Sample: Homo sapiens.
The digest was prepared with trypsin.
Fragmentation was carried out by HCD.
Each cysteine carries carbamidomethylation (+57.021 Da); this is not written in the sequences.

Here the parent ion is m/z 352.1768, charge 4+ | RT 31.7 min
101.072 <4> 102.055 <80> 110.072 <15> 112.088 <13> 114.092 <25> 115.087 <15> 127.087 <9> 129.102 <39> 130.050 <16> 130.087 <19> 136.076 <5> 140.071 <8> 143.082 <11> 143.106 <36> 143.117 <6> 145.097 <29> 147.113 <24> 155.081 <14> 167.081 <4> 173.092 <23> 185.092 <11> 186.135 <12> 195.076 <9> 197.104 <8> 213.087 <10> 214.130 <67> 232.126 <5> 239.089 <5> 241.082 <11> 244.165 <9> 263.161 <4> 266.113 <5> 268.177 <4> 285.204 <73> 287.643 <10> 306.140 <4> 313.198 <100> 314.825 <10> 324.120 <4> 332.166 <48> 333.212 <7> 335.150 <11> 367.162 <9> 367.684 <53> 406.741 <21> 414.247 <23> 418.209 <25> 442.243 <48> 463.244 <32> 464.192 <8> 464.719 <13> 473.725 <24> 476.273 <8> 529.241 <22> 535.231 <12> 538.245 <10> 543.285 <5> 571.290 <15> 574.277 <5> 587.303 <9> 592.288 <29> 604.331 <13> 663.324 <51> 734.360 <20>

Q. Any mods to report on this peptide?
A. Modifications to report: none.

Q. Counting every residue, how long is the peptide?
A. A total of 12 residues.

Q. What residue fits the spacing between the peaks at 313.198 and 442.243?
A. The gap equals 129.045 and corresponds to glutamate (E), which has a residue mass of 129.043.

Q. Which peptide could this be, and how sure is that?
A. RGVEETAAECRK, probability 99%

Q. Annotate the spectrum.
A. 102.06 = Imm-E; 112.09 = Imm-R-NH3; 115.09 = int(AA-CO); 129.10 = y1-H2O; 130.09 = y1-NH3; 143.08 = int(AA); 145.10 = int(TA-CO); 147.11 = y1; 155.08 = int(TA-H2O); 173.09 = int(TA); 186.14 = a2; 197.10 = b2-NH3; 214.13 = b2; 232.13 = y3++; 285.20 = a3; 287.64 = y4-H2O++; 313.20 = b3; 332.17 = y5++; 367.68 = y6++; 414.25 = a4; 418.21 = y7++; 442.24 = b4; 463.24 = y3; 473.73 = y8-H2O++; 538.25 = y9-H2O++; 574.28 = y4-H2O; 592.29 = y4; 663.32 = y5; 734.36 = y6

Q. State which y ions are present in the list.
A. y1, y3, y4, y5, y6 and y7.

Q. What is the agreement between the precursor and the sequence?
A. From the calculated m/z, 352.1768, an error of +0.1 ppm follows.